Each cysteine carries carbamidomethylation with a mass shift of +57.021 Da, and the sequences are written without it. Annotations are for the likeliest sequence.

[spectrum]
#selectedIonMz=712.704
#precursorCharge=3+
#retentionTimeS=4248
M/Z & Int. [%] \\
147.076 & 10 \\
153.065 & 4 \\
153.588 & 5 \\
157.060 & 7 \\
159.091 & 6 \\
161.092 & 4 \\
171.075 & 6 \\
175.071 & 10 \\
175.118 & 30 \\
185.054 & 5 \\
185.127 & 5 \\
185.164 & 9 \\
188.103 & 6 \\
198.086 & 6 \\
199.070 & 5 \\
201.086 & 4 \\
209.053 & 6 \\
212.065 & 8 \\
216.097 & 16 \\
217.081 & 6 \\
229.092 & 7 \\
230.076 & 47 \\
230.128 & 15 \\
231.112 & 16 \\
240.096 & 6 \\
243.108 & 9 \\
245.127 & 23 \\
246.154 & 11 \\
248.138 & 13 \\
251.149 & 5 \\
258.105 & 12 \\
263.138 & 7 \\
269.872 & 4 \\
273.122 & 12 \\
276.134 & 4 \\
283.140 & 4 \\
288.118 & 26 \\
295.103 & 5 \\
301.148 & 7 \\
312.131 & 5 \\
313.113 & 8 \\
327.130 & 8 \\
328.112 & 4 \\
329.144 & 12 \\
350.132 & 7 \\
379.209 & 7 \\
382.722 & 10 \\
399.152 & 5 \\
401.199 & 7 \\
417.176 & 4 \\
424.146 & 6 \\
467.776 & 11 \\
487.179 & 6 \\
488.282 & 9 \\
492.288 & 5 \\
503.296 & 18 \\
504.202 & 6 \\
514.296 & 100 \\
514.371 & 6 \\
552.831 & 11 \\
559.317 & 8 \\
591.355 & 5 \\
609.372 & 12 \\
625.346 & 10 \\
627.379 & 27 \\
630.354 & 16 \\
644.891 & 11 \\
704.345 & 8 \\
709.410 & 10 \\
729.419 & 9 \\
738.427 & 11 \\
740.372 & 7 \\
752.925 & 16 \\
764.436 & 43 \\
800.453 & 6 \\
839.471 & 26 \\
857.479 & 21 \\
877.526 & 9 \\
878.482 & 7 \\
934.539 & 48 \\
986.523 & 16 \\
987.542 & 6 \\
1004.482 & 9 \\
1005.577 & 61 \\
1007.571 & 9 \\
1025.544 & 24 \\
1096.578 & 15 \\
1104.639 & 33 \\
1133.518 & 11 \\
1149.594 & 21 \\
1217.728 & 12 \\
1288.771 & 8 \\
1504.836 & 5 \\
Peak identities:
- 175.12: y1
- 514.30: y4
- 627.38: y5
- 764.44: y6
- 382.72: y6++
- 877.53: y7
- 934.54: y8
- 467.78: y8++
- 1005.58: y9
- 503.30: y9++
- 1104.64: y10
- 552.83: y10++
- 1217.73: y11
- 609.37: y11++
- 1288.77: y12
- 644.89: y12++
- 709.41: y13++
- 1504.84: y14
- 752.93: y14++
- 175.07: b2
- 504.20: b5
- 157.06: b2-H2O
- 258.11: b3-H2O
- 487.18: b5-NH3
- 147.08: a2
- 185.13: internal-AL
- 188.10: internal-TN-CO
- 198.09: internal-TN-H2O
- 199.07: internal-SE-H2O
- 201.09: internal-EA
- 216.10: internal-TN
- 217.08: internal-SE
- 229.09: internal-NN
- 243.11: internal-NQ
- 251.15: internal-LH
- 288.12: internal-SEA
- 379.21: internal-AGLH
- 401.20: internal-SEAL
Possible peptides: {"SSTNNQSEALVAGLHIPLER": "confident, 99%"}
Theoretical neutral mass: 2135.0971 Da
Share of listed intensity explained: 54%
Bonds covered: 14 of 19
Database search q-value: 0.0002
Organism: Nitrospira moscoviensis
Neutral mass: 2135.090 Da
Stretches of unproven order: T3-N5, P17-E19
Apparently also in the isolation window: QFYEGAVAALEAR, charge 2, m/z 712.86; its peaks: y2 246.15, b2 276.13, y4 488.28, y5 559.32, y6 630.35, y7 729.42, y9 857.48, y10 986.52

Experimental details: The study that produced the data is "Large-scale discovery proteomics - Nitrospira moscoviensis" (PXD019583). Source organism: Nitrospira moscoviensis. The sample: run type: fraction series; strain: M-1; genome: NZ_CP011801.1; material: cells; medium: NOB mineral salts medium with nitrite; setting: membrane bioreactor, steady state; extract: soluble protein fraction, high pH reversed-phase fractionated; fraction: high pH fraction 5. Proteins were digested with trypsin. Data acquired on Q Exactive.